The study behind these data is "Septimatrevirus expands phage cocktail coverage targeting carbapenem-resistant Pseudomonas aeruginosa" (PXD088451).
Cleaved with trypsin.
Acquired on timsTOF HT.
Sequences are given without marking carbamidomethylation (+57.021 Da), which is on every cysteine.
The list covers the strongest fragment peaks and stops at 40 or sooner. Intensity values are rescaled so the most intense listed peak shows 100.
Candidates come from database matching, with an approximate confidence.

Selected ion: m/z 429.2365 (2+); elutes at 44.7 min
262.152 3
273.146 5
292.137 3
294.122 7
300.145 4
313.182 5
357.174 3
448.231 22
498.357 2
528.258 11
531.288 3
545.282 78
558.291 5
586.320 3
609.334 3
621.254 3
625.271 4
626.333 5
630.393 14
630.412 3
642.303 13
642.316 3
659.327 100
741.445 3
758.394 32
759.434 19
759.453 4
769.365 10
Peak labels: 262.152 [y(2) +SR], 448.231 [y(3) +W], 545.282 [y(4) +P], 273.146 [y(4)++], 659.327 [y(5) +N], 758.394 [y(6) +V], 528.258 [y(4)-NH3], 642.303 [y(5)-NH3]
Shortlist: {"VVNPWSR": "very strong, 99%"}
Mods: none
Chemical formula: C39H60N12O10
Calculated mass: 856.4555 Da
Precursor error: +3.4 ppm
Explained intensity: 72%
Precursor neutral mass: 856.458 Da
Order not fixed by the main ion series: S6-R7